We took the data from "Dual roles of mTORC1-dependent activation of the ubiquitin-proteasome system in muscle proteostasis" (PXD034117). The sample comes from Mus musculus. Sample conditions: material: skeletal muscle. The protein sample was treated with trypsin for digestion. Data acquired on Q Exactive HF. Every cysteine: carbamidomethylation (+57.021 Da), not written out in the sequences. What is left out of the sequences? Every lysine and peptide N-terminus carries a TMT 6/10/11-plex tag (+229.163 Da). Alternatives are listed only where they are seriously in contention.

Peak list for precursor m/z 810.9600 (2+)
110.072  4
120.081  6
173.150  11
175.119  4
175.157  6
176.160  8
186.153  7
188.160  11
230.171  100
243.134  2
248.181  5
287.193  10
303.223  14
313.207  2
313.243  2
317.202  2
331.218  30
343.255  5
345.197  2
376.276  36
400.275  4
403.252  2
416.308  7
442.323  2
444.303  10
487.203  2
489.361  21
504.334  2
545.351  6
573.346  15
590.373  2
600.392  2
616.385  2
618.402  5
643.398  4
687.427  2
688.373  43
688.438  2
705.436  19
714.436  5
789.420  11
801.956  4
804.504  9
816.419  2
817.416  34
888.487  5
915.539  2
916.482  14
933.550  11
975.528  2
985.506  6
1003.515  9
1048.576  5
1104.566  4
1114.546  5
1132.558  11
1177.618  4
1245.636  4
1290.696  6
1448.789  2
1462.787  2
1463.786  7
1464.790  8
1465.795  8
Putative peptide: TLEDQ(deam)VSELK
Reliability: firm, 99%
Modified residues: deamidation on Q5; Theoretical neutral mass: 1619.9024 Da; Precursor mass error: +1.9 ppm; Explained intensity: 77%; Cleavages seen: 9 of 9; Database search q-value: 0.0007; Measured neutral mass: 1619.905 Da; Order not shown by the fragments: none
Annotation: 230.171 whole tag, 688.373 b(4), 376.276 y(1), 817.416 b(5), 331.218 b(1), 489.361 y(2), 705.436 y(4), 573.346 b(3), 916.482 b(6), 303.223 a(1), 933.550 y(6), 789.420 a(5), 1132.558 b(8), 444.303 b(2), 804.504 y(5), 1003.515 b(7), 416.308 a(2), 1290.696 y(9), 545.351 a(3), 985.506 b(7)-H2O, 618.402 y(3), 1114.546 b(8)-H2O, 888.487 a(6), 1048.576 y(7), 801.956 parent-H2O^2, 1245.636 b(9), 1104.566 a(8), 1177.618 y(8), 600.392 y(3)-H2O, 975.528 a(7), 487.203 int. LEDQ(deam), 915.539 y(6)-H2O, 687.427 y(4)-H2O, 243.134 int. LE